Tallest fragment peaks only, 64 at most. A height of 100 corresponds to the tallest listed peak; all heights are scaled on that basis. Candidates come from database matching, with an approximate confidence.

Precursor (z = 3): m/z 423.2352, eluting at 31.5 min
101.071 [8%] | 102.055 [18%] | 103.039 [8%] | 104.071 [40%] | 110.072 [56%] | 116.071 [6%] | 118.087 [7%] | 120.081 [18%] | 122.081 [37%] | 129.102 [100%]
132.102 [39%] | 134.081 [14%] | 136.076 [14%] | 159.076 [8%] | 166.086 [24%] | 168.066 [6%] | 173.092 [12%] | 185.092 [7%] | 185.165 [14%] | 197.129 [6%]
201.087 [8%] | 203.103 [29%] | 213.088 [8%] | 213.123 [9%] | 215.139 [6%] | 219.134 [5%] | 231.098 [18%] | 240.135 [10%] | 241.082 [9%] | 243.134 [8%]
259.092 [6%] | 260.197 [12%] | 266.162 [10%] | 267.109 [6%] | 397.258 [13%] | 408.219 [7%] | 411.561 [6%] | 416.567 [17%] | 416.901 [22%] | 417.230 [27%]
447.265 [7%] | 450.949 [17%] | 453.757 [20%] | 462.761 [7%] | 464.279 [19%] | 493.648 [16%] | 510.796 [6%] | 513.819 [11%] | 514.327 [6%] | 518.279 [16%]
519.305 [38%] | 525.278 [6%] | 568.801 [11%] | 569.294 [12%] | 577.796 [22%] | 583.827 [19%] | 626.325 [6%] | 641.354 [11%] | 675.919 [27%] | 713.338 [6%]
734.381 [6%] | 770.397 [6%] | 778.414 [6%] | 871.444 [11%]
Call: TEFRSLHHKL (confidence 99%)
Mods: none; Molecular formula: C57H90N18O15; Precursor error: +0.4 ppm; Explained intensity: 33%; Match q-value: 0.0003; Species: Homo sapiens; Precursor neutral mass: 1266.684 Da
Matched peaks: 110.07: immonium H, 132.10: y1+, 519.31: y8++, 203.10: a2+, 417.23: precursor-H2O+++, 583.83: y9++, 231.10: b2+, 102.06: immonium E, 120.08: immonium F, 397.26: y3+, 260.20: y2+, 568.80: b9++, 871.44: b7+, 213.09: b2-H2O+, 510.80: y8-NH3++, 734.38: b6+

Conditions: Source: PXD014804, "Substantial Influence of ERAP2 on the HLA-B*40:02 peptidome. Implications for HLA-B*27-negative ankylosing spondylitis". Material from Homo sapiens was analysed. Conditions of this sample: strain: HMy2.C1R transfected with HLA-B*40:02; material: B lymphoblastoid cells; extract: HLA class I-bound peptides (W6/32 immunoaffinity, acid elution). These peptides were analyzed without prior protease digestion. Instrument: Q Exactive; fragmentation: HCD.